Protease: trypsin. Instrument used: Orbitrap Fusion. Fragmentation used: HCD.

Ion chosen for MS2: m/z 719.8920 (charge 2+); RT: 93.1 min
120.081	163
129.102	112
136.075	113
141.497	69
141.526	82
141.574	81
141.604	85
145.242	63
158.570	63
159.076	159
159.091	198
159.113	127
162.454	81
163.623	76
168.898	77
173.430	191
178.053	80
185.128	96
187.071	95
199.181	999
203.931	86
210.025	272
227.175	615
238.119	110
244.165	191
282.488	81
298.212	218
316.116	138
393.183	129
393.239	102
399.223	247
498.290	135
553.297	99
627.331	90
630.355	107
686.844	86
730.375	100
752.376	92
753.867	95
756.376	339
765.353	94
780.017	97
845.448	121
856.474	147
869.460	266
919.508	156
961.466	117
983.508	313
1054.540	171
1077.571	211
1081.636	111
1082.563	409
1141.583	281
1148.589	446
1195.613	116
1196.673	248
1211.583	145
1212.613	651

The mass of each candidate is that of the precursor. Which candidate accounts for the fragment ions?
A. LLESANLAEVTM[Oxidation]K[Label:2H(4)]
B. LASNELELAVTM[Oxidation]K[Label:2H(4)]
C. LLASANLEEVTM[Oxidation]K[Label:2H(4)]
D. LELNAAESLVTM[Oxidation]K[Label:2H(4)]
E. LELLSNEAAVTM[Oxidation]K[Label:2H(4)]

Candidate C, LLASANLEEVTM[Oxidation]K[Label:2H(4)]. Counting the matched b and y ions gives 5 for A, 3 for B, 11 for C, 3 for D and 3 for E.

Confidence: 0.99
Peaks accounted for: 199.181: a(2), 1212.613: y(11), 227.175: b(2), 756.376: y(6), 983.508: y(8), 1141.583: y(10), 869.460: y(7), 399.223: y(3), 298.212: b(3), 1077.571: y(10)-CH4SO, 1054.540: y(9), 159.076: internal AS, 919.508: y(8)-CH4SO, 498.290: y(4), 553.297: b(6)-NH3, 185.128: internal LA, 627.331: y(5)